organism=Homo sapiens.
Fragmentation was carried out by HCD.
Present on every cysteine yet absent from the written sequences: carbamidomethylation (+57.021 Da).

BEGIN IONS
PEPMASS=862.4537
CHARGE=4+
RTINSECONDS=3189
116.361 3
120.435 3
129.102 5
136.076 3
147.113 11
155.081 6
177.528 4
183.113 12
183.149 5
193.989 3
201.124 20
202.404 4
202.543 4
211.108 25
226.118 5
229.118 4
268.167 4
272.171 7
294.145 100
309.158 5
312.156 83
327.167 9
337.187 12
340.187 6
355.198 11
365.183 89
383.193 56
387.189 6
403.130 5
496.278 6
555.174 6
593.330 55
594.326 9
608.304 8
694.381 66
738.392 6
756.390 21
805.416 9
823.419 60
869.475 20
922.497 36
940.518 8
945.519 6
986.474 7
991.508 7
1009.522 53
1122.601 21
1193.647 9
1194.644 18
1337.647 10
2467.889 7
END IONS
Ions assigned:
- y1-18, 129.102
- Imm-Y, 136.076
- y1, 147.113
- int. PG, 155.081
- int. LS-18, 183.113
- int. LS, 201.124
- int. VE-18, 211.108
- b3, 226.118
- int. VE, 229.118
- int. PGAT, 327.167
- int. PLE, 340.187
- y4, 496.278
- y5, 593.330
- b7-18, 594.326
- y6, 694.381
- b9-18, 738.392
- b9, 756.390
- y7-18, 805.416
- y7, 823.419
- y8, 922.497
- b11, 940.518
- y9-18, 991.508
- y9, 1009.522
- y10, 1122.601
- y11, 1193.647
Rank 1: APGATTLSGALVTVSRN[Deamidated]PLEETSALSVETPSYVK [0.85]
PTMs: deamidation on N17; Molecular formula: C150H248N38O54; Calculated mass: 3445.7828 Da; Precursor error: +0.8 ppm; Intensity explained: 49%; Bonds covered: 12 of 33; Protein: Mucin-20 (MUC20, Q8N307); Position in protein: 512-545; Order not shown by the fragments: A1-G3, A4-G9, A10-L11, V12-S23, S31-V33